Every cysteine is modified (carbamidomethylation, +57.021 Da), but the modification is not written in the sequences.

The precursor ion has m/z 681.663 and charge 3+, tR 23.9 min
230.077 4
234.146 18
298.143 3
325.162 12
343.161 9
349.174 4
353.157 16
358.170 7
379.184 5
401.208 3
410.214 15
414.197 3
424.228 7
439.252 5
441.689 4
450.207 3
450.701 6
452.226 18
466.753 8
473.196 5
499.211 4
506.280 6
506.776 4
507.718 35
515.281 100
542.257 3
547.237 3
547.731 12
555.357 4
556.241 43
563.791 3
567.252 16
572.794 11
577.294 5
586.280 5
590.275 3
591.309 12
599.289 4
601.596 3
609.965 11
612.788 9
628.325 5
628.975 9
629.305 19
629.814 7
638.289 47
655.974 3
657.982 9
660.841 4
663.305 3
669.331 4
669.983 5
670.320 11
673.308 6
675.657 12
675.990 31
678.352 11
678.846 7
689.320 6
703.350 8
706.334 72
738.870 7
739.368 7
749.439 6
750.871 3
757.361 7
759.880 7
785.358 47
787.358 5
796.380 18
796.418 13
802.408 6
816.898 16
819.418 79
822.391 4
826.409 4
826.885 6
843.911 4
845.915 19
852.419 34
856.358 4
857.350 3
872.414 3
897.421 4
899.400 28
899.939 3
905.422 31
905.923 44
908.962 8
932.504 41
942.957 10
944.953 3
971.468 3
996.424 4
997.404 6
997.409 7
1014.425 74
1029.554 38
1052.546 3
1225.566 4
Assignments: 234.146 -> y_2 | 349.174 -> y_3 | 591.309 -> y_5 | 706.334 -> y_6 | 819.418 -> y_7 | 410.214 -> y_7^2 | 932.504 -> y_8 | 466.753 -> y_8^2 | 1029.554 -> y_9 | 515.281 -> y_9^2 | 572.794 -> y_10^2 | 629.814 -> y_11^2 | 703.350 -> y_12^2 | 738.870 -> y_13^2 | 796.380 -> y_14^2 | 845.915 -> y_15^2 | 609.965 -> y_16^3 | 942.957 -> y_17^2 | 628.975 -> y_17^3 | 657.982 -> y_18^3 | 353.157 -> b_4 | 452.226 -> b_5 | 567.252 -> b_6 | 638.289 -> b_7 | 785.358 -> b_8 | 899.400 -> b_9 | 450.207 -> b_9^2 | 1014.425 -> b_10 | 507.718 -> b_10^2 | 556.241 -> b_11^2 | 612.788 -> b_12^2 | 669.331 -> b_13^2 | 905.422 -> b_17^2 | 401.208 -> y_7-18^2 | 506.280 -> y_9-18^2 | 563.791 -> y_10-18^2 | 905.923 -> y_16-17^2 | 441.689 -> b_9-17^2 | 996.424 -> b_10-18 | 997.404 -> b_10-17 | 547.237 -> b_11-18^2 | 547.731 -> b_11-17^2 | 325.162 -> a_4 | 424.228 -> a_5 | 757.361 -> a_8 | 675.657 -> precursor-18^3 | 675.990 -> precursor-17^3 | 230.077 -> int. ND | 343.161 -> int. IDN | 358.170 -> int. DNK | 439.252 -> int. DPLI | 473.196 -> int. DNKD | 629.305 -> y_17^3+i | 739.368 -> y_13^2+i
Peptide call: ASGHVDAFNDPLIDNKDSK (prob. 99%)
Calculated monoisotopic mass: 2041.9705 Da | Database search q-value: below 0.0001 | Observed mass: 2041.967 Da | Stretches of unproven order: N15-K16, S18-K19

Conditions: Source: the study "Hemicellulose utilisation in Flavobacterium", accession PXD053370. Source species: Flavobacterium sp. F52. The sample: strain: DSM2064 (UW101); material: whole cells; medium: minimal A medium with xyloglucan. The enzyme used for digestion was trypsin. Data were collected on Orbitrap Fusion.